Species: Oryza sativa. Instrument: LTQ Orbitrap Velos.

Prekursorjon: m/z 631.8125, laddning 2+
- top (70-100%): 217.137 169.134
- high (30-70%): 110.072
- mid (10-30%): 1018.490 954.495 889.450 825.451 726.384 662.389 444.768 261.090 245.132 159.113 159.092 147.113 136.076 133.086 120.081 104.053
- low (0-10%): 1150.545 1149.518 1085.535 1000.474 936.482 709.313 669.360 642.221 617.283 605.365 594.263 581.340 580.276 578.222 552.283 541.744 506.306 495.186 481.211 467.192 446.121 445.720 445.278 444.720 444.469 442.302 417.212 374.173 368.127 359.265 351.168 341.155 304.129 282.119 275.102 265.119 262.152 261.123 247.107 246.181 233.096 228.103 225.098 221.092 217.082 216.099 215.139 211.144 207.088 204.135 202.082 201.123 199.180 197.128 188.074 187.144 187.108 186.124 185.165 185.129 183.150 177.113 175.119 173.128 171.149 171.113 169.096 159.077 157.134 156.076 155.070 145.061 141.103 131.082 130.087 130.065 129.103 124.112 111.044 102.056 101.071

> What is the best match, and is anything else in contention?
{"LMEYGYM[Oxidation]LVK": "very high"}

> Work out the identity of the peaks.
217.137 a2+ | 245.132 b2+ | 136.076 Imm-Y | 954.495 y8-CH4SO+ | 889.450 y7+ | 1018.490 y8+ | 147.113 y1+ | 726.384 y6+ | 104.053 Imm-M | 825.451 y7-CH4SO+ | 662.389 y6-CH4SO+ | 130.087 y1-NH3+ | 129.103 y1-H2O+ | 368.127 internal-GYM[Oxidation] | 374.173 b3+ | 359.265 y3+ | 246.181 y2+ | 1085.535 y9-CH4SO+ | 506.306 y4+ | 481.211 internal-GYM[Oxidation]L | 442.302 y4-CH4SO+ | 1000.474 y8-H2O+ | 102.056 Imm-E | 669.360 y5+ | 1149.518 y9+ | 594.263 b5+ | 605.365 y5-CH4SO+

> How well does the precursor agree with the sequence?
m/z (calc) = 631.8116; error = +1.4 ppm.

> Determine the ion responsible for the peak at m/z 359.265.
What appears at m/z 359.265 is y3+, namely the last 3 residues (LVK), charge 1+.